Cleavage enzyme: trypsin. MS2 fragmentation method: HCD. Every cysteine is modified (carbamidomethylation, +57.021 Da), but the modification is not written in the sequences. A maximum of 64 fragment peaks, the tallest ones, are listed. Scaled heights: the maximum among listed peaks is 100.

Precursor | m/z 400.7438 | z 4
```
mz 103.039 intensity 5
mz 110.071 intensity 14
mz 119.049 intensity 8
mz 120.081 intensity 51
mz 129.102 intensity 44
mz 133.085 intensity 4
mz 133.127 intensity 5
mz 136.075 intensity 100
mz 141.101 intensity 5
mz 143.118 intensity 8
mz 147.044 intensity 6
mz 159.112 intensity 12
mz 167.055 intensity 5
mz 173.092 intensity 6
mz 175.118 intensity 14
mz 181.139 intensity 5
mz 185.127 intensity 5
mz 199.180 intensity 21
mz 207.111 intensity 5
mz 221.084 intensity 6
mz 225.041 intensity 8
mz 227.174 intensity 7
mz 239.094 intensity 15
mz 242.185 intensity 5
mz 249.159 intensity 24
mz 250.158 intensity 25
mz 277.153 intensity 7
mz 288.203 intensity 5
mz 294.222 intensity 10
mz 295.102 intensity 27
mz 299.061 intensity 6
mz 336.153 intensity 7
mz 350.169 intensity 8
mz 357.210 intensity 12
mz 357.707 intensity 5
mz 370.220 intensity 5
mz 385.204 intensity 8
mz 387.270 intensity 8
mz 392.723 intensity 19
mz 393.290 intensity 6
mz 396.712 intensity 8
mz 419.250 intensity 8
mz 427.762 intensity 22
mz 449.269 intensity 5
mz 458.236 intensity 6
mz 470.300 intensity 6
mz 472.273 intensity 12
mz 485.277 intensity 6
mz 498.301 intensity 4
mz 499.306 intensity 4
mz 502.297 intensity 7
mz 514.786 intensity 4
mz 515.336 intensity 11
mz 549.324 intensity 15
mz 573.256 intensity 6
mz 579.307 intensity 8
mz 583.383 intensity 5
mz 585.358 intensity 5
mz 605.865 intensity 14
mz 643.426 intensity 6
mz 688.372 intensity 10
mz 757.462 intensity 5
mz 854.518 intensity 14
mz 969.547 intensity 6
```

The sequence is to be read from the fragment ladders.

Precursor m/z 400.7438, charge 4+, neutral mass 1598.946 Da.

The y ions, taken from the C-terminus, build up from water plus a proton (19.018):
y1 175.118: +156.100 = R
y2 288.203: +113.085 = L/I
y3 387.270: +99.067 = V
y4 515.336: +128.066 = Q
y5 643.426: +128.090 = K
y6 757.462: +114.036 = N
y7 854.518: +97.056 = P
y8 969.547: +115.029 = D
How far from the last y ion to MH+? 630.41 = a gap, left open

These steps get as far as <630.41>DPNKQVLR, leaving the gaps open. L = Leu or Ile.

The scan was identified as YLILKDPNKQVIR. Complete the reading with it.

Gap 630.41 -> YLILK (630.410)
The peptide's calculated mass is 1598.951 Da.

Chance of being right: 99%
Fragment assignments:
136.075: immonium Y
175.118: y(1)
249.159: a(2)
277.153: b(2)
288.203: y(2)
357.210: int LKD
387.270: y(3)
419.250: y(7)-NH3++
427.762: y(7)++
485.277: y(8)++
498.301: y(4)-NH3
515.336: y(4)
549.324: y(9)++
605.865: y(10)++
643.426: y(5)
757.462: y(6)
854.518: y(7)
969.547: y(8)